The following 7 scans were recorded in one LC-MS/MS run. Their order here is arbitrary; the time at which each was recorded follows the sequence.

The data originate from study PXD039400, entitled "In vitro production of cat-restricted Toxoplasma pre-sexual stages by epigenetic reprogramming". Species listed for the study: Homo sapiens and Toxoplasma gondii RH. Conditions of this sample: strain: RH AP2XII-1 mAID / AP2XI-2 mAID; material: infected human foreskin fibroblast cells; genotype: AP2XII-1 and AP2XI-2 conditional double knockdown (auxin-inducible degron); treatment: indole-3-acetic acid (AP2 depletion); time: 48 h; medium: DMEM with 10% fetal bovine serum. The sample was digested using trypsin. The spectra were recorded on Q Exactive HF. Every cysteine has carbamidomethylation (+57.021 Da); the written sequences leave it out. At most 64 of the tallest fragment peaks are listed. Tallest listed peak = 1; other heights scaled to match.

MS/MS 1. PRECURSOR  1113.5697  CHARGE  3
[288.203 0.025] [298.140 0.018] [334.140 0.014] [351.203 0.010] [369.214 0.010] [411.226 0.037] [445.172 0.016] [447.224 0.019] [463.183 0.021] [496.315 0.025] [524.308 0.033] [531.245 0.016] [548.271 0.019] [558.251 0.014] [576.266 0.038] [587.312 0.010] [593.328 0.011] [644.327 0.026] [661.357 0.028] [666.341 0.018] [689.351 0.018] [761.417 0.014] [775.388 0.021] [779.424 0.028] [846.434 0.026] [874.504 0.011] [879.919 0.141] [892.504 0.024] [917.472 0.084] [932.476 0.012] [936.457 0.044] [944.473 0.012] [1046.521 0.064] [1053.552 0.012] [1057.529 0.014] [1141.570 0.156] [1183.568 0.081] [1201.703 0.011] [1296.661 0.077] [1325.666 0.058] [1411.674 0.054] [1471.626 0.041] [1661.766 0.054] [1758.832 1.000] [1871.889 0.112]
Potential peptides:
1) LEGFELPASLPEALLPSYDLHEAATSSPDLR	0.99
Labelled peaks: 1758.832 (y16); 1141.570 (y21²⁺); 879.919 (y16²⁺); 1871.889 (y17); 917.472 (y9); 1183.568 (y11); 1296.661 (y12); 1046.521 (y10); 1325.666 (y25²⁺); 1411.674 (y13); 1661.766 (y15); 936.457 (y17²⁺); 576.266 (b5); 411.226 (internal-ELPA); 524.308 (internal-PEALL); 661.357 (a6); 846.434 (y8); 288.203 (y2); 775.388 (y7); 463.183 (internal-EGFE); 548.271 (a5); 447.224 (b4); 298.140 (internal-PEA); 689.351 (b6); 558.251 (b5-H2O); 334.140 (internal-EGF); 944.473 (b9); 587.312 (y5); 369.214 (internal-LPAS)
Elution time: 318.0 minutes

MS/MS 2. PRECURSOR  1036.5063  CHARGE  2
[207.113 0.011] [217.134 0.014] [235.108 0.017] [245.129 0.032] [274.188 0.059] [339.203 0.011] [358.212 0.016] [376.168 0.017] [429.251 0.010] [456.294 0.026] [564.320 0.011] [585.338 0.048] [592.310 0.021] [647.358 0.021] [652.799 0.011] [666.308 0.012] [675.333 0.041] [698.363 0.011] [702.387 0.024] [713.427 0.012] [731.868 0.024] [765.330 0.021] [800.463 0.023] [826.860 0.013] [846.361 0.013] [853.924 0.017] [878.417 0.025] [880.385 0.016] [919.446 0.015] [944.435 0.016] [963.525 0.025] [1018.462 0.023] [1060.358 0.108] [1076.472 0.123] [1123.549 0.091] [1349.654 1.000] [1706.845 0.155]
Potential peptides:
1) AYMPFLPECYSKPVDVR	0.99
Labelled peaks: 1349.654 (y11); 1706.845 (y14); 1123.549 (y9); 274.188 (y2); 585.338 (y5); 675.333 (y11²⁺); 245.129 (internal-PF); 963.525 (y8); 731.868 (y12²⁺); 800.463 (y7); 853.924 (y14²⁺); 235.108 (b2); 376.168 (internal-MPF); 358.212 (internal-PFL); 919.446 (y15²⁺); 217.134 (internal-PF-CO); 713.427 (y6); 207.113 (a2)
Elution time: 171.3 minutes

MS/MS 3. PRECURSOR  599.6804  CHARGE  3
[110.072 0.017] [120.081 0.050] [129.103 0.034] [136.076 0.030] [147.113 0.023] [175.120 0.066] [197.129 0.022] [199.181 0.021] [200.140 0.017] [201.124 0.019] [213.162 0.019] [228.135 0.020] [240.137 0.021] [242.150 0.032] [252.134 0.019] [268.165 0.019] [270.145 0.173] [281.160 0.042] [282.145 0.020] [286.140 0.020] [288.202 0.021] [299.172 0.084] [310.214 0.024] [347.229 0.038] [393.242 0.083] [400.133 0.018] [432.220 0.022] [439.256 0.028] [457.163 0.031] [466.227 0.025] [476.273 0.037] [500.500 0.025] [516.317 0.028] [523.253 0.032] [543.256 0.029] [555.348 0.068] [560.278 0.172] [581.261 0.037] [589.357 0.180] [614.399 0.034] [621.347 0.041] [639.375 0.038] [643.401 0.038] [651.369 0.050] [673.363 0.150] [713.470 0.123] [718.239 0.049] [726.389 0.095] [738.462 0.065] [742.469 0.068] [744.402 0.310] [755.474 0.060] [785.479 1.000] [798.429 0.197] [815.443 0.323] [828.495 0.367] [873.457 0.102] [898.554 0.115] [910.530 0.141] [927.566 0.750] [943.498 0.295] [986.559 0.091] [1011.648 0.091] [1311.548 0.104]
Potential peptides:
1) AKELLSIVQAAIQQER	0.99
Labelled peaks: 815.443 (y7); 744.402 (y6); 943.498 (y8); 560.278 (y4); 673.363 (y5); 726.389 (y6-H2O); 555.348 (b5); 175.120 (y1); 755.474 (b7); 543.256 (y4-NH3); 432.220 (y3); 200.140 (b2)
Likely co-fragmented peptide: QGLLPVLESLK, 2+, precursor 598.87. Ions: 147.113 (y1); 299.172 (b3); 347.229 (y3); 476.273 (y4); 589.357 (y5); 785.479 (y7); 1011.648 (y9)
Elution time: 230.1 minutes

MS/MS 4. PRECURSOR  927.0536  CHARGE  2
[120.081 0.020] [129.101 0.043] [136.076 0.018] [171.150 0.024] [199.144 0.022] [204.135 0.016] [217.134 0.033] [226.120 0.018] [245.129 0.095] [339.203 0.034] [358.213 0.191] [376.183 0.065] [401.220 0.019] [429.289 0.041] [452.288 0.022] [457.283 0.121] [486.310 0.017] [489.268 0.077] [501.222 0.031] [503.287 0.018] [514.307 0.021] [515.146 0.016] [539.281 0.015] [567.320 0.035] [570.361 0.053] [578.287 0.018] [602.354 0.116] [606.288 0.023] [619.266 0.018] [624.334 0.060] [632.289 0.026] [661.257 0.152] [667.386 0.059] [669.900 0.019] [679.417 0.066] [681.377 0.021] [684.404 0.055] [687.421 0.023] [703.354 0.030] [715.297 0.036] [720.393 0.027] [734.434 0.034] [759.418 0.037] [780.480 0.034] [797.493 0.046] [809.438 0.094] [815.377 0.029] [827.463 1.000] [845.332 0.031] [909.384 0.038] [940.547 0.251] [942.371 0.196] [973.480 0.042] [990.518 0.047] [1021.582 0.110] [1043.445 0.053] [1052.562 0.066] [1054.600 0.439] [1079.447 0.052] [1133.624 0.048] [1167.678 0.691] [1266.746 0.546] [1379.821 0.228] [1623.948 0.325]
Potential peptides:
1) TKPFLVLNLPQLLGDGK	0.99
Labelled peaks: 827.463 (y8); 1167.678 (y11); 1266.746 (y12); 1054.600 (y10); 1623.948 (y15); 940.547 (y9); 1379.821 (y13); 358.213 (internal-PFL); 457.283 (b8²⁺); 602.354 (y6); 245.129 (internal-PF); 489.268 (y5); 376.183 (y4); 624.334 (internal-PQLLGD); 339.203 (internal-LPQ); 217.134 (internal-PF-CO); 452.288 (internal-LPQL); 120.081 (immonium F); 226.120 (internal-PQ); 486.310 (internal-KPFL); 204.135 (y2)
Elution time: 293.5 minutes

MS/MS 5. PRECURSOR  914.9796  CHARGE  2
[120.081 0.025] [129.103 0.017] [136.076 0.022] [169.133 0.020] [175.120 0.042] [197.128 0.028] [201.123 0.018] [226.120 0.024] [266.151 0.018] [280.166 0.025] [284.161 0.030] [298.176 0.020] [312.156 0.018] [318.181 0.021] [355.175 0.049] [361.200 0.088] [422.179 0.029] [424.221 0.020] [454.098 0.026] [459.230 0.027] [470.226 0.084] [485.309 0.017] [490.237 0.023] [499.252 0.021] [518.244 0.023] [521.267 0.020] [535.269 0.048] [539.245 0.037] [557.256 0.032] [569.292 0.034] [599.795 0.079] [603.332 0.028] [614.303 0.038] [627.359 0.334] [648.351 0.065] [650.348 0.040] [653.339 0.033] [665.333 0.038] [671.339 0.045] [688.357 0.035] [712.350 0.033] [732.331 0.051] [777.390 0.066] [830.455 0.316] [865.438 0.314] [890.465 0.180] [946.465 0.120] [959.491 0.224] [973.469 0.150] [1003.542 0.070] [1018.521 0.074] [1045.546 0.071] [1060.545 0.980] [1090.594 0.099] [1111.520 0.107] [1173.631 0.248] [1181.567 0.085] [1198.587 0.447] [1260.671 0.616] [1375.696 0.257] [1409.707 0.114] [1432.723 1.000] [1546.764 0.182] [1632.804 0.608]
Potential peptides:
1) VPSLGDSITEGGLLEWR	0.99
Labelled peaks: 1432.723 (y13); 1060.545 (y9); 1260.671 (y11); 1632.804 (y15); 830.455 (y7); 865.438 (y16²⁺); 1375.696 (y12); 1173.631 (y10); 959.491 (y8); 361.200 (y2); 470.226 (internal-PSLGD); 175.120 (y1); 688.357 (y12²⁺); 569.292 (b6); 557.256 (internal-PSLGDS); 284.161 (b3); 197.128 (b2); 603.332 (y4); 280.166 (internal-PSL-H2O); 490.237 (y3); 298.176 (internal-PSL); 169.133 (a2); 201.123 (internal-SL); 266.151 (b3-H2O)
Elution time: 235.3 minutes

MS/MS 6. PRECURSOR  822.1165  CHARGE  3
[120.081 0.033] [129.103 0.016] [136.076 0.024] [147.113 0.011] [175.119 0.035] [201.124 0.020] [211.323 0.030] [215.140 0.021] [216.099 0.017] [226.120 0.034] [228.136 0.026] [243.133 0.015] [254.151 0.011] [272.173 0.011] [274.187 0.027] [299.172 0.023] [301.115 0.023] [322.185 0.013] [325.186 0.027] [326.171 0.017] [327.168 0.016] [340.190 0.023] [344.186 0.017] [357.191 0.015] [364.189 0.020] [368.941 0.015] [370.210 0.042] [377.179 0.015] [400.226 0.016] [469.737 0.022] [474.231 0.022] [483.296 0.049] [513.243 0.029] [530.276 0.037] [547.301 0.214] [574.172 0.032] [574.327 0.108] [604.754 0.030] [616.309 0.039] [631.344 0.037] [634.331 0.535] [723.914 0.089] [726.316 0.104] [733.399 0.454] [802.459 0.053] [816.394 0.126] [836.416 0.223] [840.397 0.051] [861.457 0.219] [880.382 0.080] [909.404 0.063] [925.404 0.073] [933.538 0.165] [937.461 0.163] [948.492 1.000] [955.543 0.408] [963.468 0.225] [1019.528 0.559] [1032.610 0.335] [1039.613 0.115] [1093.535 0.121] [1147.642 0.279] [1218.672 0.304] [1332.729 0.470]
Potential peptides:
1) AGVAALLSHLVDANLASQVSPQFR	0.99
Labelled peaks: 948.492 (y8); 1019.528 (y9); 634.331 (y5); 1332.729 (b14); 733.399 (y6); 1032.610 (b11); 1218.672 (b13); 1147.642 (b12); 861.457 (y7); 547.301 (y4); 574.327 (b12²⁺); 483.296 (b6); 370.210 (b5); 530.276 (y4-NH3); 175.119 (y1); 226.120 (internal-PQ); 120.081 (immonium F); 228.136 (b3); 301.115 (internal-DAN); 299.172 (b4); 201.124 (internal-LS); 216.099 (internal-SQ); 322.185 (y2)
Elution time: 319.7 minutes

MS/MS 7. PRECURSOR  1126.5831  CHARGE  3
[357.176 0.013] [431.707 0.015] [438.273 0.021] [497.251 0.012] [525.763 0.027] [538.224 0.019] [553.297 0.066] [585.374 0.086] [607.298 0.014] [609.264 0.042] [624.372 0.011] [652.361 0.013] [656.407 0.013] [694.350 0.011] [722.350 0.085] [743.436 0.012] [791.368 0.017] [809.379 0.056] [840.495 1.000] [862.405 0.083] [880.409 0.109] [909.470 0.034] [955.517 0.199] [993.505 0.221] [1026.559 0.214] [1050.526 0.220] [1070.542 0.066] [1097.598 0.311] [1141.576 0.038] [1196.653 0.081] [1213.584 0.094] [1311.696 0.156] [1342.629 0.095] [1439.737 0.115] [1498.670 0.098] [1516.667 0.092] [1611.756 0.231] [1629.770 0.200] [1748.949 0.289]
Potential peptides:
1) HEAAEALSALGYESSLPVLQDVAADPSAPLTVR	0.99
Labelled peaks: 840.495 (y8); 1097.598 (y11); 1748.949 (y17); 1611.756 (b16-H2O); 993.505 (b10); 1050.526 (b11); 1026.559 (y10); 1629.770 (b16); 955.517 (y9); 1311.696 (y13); 1439.737 (y14); 880.409 (b9); 1498.670 (b15-H2O); 1342.629 (b13); 1213.584 (b12); 1516.667 (b15); 585.374 (y5); 722.350 (b7); 862.405 (b9-H2O); 1196.653 (y12); 553.297 (internal-PVLQD); 809.379 (b8); 609.264 (b6); 525.763 (b11²⁺); 438.273 (internal-PVLQ); 538.224 (b5); 791.368 (b8-H2O); 431.707 (b9-H2O²⁺); 607.298 (b12²⁺); 357.176 (internal-LQD); 656.407 (y6); 497.251 (b10²⁺); 743.436 (y7); 694.350 (a7)
Elution time: 277.5 minutes